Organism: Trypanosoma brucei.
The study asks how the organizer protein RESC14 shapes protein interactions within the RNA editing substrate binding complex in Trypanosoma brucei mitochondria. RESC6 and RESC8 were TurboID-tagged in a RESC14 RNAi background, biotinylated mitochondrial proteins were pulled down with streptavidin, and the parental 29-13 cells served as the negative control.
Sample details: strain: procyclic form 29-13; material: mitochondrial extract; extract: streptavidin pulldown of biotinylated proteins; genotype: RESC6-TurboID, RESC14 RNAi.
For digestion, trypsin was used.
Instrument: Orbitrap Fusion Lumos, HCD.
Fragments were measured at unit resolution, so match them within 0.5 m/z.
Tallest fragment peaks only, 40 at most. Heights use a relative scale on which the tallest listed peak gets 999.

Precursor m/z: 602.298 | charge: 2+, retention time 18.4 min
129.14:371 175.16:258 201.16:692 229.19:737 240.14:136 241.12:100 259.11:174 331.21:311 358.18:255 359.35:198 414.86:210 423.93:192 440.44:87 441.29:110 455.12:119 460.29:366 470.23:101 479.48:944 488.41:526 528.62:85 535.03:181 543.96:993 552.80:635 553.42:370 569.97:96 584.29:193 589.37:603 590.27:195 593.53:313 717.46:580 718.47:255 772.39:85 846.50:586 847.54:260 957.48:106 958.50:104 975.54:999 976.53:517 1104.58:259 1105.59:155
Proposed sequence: VEEEKEEGVR
Chance of being right: 0.99
Modified residues: none
Elemental formula: C49H82N14O21
Calculated mass: 1202.5779 Da
Matched intensity: 68%
Cleavages seen: 8 of 9
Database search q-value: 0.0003
Protein: Uncharacterized protein (Tb06.4M18.550, Q584T7)
Organism: Trypanosoma brucei
Observed mass: 1202.581 Da
Order taken from the database: G8-V9
Interpreted peaks: {"175.16": "y1", "331.21": "y3", "460.29": "y4", "589.37": "y5", "717.46": "y6", "846.50": "y7", "423.93": "y7++", "975.54": "y8", "488.41": "y8++", "1104.58": "y9", "552.80": "y9++", "229.19": "b2", "358.18": "b3", "414.86": "y7-H2O++", "957.48": "y8-H2O", "470.23": "b4-NH3", "201.16": "a2", "593.53": "p-H2O++", "590.27": "y5 isotope", "718.47": "y6 isotope", "847.54": "y7 isotope", "976.53": "y8 isotope", "1105.59": "y9 isotope"}